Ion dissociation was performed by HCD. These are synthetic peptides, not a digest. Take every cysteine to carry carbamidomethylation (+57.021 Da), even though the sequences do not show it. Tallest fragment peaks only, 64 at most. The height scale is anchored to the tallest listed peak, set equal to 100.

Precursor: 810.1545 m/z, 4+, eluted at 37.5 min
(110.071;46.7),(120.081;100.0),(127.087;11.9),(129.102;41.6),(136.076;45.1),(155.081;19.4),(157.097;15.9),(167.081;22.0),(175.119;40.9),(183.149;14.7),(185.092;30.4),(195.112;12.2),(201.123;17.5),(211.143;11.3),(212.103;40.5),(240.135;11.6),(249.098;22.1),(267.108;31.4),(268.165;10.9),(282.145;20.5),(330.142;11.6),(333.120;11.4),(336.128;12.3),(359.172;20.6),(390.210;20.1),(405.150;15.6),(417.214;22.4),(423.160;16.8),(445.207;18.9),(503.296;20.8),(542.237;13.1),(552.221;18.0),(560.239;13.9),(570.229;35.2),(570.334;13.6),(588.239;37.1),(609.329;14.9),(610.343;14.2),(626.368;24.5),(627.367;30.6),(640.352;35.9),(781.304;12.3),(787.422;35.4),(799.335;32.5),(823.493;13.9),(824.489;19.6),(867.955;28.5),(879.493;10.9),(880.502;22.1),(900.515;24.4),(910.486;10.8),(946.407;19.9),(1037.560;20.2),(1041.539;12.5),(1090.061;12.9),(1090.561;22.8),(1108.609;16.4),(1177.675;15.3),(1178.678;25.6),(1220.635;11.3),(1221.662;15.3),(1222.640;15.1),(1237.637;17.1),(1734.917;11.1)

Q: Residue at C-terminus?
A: Arginine [R].

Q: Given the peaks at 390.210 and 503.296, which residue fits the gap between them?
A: The observed gap, 113.086, agrees with the residue mass of leucine or isoleucine (L/I), 113.084.

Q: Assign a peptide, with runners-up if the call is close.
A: EHSSFPNFIPPSYPSGQKEAHLFHLSQR
Chance of being right: 0.99

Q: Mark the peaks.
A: y1 at 175.119; y3 at 390.210; y4 at 503.296; y5 at 640.352; y6 at 787.422; y7 at 900.515; y8 at 1037.560; y9 at 1108.609; y10 at 1237.637; y15 at 1734.917; y15++ at 867.955; y18++ at 1041.539; y19++ at 1090.061; b2 at 267.108; b5 at 588.239; b7 at 799.335; b8 at 946.407; y10-NH3 at 1220.635; b2-H2O at 249.098; b3-H2O at 336.128; b4-H2O at 423.160; b5-H2O at 570.229; int PS-CO at 157.097; int PS-H2O at 167.081; int IP-CO at 183.149; int PS at 185.092; int PP at 195.112; int LS at 201.123; int IP at 211.143; int PN at 212.103; int PPS at 282.145; int FPN at 359.172; int PPSY at 445.207; immonium H at 110.071; immonium F at 120.081; immonium Y at 136.076; y19++ isotope at 1090.561

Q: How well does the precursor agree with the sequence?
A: m/z calculated: 810.1521. Resulting error: +3.0 ppm.

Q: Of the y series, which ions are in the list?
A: y1, y3, y4, y5, y6, y7, y8, y9, y10, y15, y18 and y19.